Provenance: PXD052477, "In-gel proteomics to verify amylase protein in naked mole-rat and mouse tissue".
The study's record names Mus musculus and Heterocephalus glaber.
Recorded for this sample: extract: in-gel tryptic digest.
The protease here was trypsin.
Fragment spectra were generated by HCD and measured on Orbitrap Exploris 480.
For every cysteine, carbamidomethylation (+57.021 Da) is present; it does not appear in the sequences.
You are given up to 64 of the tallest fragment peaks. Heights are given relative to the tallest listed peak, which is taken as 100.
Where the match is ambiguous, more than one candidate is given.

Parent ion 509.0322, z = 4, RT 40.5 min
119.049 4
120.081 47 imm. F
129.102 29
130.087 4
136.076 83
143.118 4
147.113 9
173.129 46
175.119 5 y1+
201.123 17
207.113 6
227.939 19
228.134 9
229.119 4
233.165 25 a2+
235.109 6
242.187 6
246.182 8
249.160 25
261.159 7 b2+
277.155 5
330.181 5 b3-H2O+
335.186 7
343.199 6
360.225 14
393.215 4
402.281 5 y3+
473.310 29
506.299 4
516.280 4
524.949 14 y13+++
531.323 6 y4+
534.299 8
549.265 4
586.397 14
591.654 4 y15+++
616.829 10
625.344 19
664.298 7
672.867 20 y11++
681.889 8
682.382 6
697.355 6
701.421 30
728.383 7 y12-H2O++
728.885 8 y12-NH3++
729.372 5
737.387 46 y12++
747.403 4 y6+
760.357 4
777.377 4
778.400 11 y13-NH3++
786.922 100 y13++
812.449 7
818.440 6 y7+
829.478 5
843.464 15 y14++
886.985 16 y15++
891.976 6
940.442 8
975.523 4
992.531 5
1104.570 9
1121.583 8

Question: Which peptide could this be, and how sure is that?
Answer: IFSIVEQRLEASEEKVR
Certainty: very high

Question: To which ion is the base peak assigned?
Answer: Ion: y13++. m/z: 786.922. Corresponds to the last 13 residues (VEQRLEASEEKVR), charge 2+.

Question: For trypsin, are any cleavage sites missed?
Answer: 2 (after R8 and K15).

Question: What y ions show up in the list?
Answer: y1, y3, y4, y6, y7, y11, y12, y13, y14 and y15.